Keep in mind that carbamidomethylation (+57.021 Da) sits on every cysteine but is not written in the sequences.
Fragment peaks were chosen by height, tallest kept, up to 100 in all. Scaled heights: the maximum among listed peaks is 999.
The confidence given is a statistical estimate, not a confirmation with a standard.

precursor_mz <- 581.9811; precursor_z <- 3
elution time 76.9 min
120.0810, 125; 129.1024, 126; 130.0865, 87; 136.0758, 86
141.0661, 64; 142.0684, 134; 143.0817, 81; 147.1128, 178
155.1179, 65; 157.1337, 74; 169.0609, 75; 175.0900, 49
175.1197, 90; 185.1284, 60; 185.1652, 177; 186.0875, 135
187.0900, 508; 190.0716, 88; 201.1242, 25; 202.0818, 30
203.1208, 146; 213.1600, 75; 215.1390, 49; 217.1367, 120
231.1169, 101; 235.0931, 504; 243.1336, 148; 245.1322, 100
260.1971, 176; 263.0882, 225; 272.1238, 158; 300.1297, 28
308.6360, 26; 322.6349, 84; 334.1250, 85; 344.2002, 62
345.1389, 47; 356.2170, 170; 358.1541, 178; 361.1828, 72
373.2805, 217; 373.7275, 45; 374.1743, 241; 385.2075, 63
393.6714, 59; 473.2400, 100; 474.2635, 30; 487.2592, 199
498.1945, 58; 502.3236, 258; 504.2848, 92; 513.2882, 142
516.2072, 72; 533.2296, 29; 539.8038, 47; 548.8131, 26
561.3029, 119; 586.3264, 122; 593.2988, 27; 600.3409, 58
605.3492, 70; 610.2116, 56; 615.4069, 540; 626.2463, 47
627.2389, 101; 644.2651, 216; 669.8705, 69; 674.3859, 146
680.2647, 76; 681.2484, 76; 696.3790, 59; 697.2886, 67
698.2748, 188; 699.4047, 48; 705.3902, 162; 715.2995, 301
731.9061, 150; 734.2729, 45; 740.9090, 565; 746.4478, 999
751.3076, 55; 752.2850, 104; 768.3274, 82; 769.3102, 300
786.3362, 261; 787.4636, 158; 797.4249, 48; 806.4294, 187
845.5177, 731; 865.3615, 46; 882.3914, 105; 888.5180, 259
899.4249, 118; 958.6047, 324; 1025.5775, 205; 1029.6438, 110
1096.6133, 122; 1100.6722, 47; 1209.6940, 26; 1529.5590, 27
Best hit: ANNSEQAALVMIELLK
Est. probability: 0.99
Close rivals: none
PTMs: none
Theoretical neutral mass: 1742.9237 Da
Explained intensity: 56%
Bond coverage: 13 of 15
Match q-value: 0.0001
Organism: Psylliodes chrysocephalus
Observed mass: 1742.921 Da
Explained peaks: y1-H2O+ 129.10; y1-NH3+ 130.09; internal-AA 143.08; y1+ 147.11; internal-AL-CO 157.13; b2-NH3+ 169.06; internal-AL 185.13; internal-LV-CO 185.17; b2+ 186.09; internal-NS 202.08; internal-VM-CO 203.12; internal-LV 213.16; internal-IE-CO 215.14; internal-MI-CO 217.14; internal-VM 231.12; internal-IE 243.13; internal-MI 245.13; y2+ 260.20; b3+ 300.13; internal-LVM 344.20; internal-SEQ 345.14; internal-IEL 356.22; y3+ 373.28; y6++ 373.73; internal-MIE 374.17; internal-VMIE 473.24; internal-MIEL 487.26; b5-H2O+ 498.19; y4+ 502.32; b5+ 516.21; y5+ 615.41; b6-H2O+ 626.25; b6-NH3+ 627.24; b6+ 644.27; b7-H2O+ 697.29; b7-NH3+ 698.27; b7+ 715.30; y6+ 746.45; b8-H2O+ 768.33; b8-NH3+ 769.31; b8+ 786.34; y7+ 845.52; b9-NH3+ 882.39; b9+ 899.42; y8+ 958.60; y9+ 1029.64; y10+ 1100.67

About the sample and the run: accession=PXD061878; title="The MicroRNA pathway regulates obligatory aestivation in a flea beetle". The sample under study is from Psylliodes chrysocephalus. The sample: material: whole body, adult females (pool of 4). Cleavage enzyme: trypsin. Acquisition details: instrument Q Exactive, fragmentation HCD.